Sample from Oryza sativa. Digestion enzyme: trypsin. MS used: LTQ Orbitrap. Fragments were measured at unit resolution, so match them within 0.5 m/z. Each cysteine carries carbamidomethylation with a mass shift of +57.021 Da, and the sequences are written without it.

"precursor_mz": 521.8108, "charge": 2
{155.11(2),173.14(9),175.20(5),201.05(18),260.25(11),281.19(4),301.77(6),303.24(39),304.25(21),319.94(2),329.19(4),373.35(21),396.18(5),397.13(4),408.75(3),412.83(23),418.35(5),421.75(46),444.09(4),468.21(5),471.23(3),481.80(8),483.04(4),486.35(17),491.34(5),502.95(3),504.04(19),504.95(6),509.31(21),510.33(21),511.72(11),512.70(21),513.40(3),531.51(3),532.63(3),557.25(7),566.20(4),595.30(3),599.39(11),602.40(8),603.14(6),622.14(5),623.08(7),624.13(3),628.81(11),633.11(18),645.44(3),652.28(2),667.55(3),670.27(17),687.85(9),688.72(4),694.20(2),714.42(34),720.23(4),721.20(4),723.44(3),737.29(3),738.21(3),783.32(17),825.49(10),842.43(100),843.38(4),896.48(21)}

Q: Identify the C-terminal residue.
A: Lysine (K).

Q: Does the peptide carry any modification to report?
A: Negative.

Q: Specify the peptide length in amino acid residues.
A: It has 9 residues.

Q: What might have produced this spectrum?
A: AEQDLLLLK
Posterior probability: 0.99
Alternatives: none close

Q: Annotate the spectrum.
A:
| m/z | ion |
|---|---|
| 173.14 | a2 |
| 201.05 | b2 |
| 260.25 | y2 |
| 329.19 | b3 |
| 373.35 | y3 |
| 412.83 | y7-H2O^2 |
| 421.75 | y7^2 |
| 444.09 | b4 |
| 486.35 | y4 |
| 512.70 | parent-H2O^2 |
| 557.25 | b5 |
| 599.39 | y5 |
| 652.28 | b6-H2O |
| 670.27 | b6 |
| 714.42 | y6 |
| 783.32 | b7 |
| 825.49 | y7-NH3 |
| 842.43 | y7 |
| 843.38 | y7 iso1 |
| 896.48 | b8 |

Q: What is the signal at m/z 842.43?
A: It is y7 at m/z 842.43: the last 7 residues (QDLLLLK), charge 1+.

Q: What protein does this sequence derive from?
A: Chromatin-remodeling factor CHD3 (OSJNBb0036B04.22, Q5SML0), residues 1078 to 1086 (not unique: other genes encoding it, 2).

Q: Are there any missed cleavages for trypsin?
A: Missed cleavages: none.

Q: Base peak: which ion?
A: At m/z 842.43: y7, corresponding to the last 7 residues (QDLLLLK), charge 1+.